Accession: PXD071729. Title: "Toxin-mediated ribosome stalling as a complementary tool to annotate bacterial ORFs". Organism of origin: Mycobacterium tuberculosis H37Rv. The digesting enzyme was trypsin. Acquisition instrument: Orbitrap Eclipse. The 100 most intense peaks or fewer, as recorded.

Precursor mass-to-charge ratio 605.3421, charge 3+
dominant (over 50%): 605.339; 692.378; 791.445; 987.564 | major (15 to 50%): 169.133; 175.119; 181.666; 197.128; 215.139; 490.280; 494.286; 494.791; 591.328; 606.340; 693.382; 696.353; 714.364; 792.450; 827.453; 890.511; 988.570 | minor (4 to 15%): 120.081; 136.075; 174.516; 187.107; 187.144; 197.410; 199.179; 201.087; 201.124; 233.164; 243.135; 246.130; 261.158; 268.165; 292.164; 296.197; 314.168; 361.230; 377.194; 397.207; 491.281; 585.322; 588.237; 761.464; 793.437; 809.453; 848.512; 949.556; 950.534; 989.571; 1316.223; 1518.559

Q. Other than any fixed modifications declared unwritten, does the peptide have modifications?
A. None.

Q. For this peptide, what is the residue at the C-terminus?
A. R, that is, arginine.

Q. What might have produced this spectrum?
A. ELAELTGIPVVTTLMAR, firm, 99%

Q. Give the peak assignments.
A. 791.445: y7; 605.339: precursor(3+); 692.378: y6; 987.564: y9; 988.570: y9 iso1; 169.133: PV-CO internal; 197.128: PV internal; 494.286: y9(2+); 792.450: y7 iso1; 591.328: y5; 693.382: y6 iso1; 494.791: y9(2+) iso1; 714.364: b7; 696.353: b7-H2O; 490.280: y4; 890.511: y8; 827.453: b8; 175.119: y1; 215.139: a2; 377.194: y3; 243.135: b2; 201.087: AE internal; 296.197: PVV internal; 268.165: GIP internal; 989.571: y9 iso2; 491.281: y4 iso1; 201.124: VT internal; 314.168: b3

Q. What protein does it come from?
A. Acetolactate synthase large subunit IlvB1 (ilvB1, P9WG41), residues 260 to 276.

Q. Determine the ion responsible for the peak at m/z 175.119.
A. The m/z 175.119 peak is y1, meaning the last residue (R), charge 1+.

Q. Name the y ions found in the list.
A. y1, y3, y4, y5, y6, y7, y8 and y9.